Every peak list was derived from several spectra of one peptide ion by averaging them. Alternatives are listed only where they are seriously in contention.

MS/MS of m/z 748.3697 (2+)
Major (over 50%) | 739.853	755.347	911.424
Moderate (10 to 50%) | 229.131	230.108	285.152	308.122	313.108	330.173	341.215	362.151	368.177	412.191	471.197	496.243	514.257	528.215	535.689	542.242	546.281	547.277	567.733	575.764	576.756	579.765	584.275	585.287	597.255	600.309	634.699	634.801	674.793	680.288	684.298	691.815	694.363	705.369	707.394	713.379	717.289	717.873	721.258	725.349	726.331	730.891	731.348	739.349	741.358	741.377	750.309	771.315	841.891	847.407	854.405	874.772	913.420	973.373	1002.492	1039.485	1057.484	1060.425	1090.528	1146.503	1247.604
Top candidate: INTQQGVC[Carbamidomethyl]VYASR (0.99)
PTMs: carbamidomethylation on C8 | Elemental formula: C62H102N20O21S | Monoisotopic mass: 1494.7249 Da | Intensity explained: 41% | Order not fixed by the main ion series: C8-V9, Y10-R13
Fragment ions:
y8	911.424
y6	755.347
precursor-17^2+	739.853
y9	1039.485
y4	496.243
precursor-18^2+	739.349
b7	741.377
b5	585.287
y10^2+	584.275
a7	713.379
y12^2+	691.815
y10-17^2+	575.764
y7	854.405
internal-QGV	285.152
b10-17	1146.503
y11^2+	634.801

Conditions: organism=Zea mays. Tandem mass spectra were obtained by CID.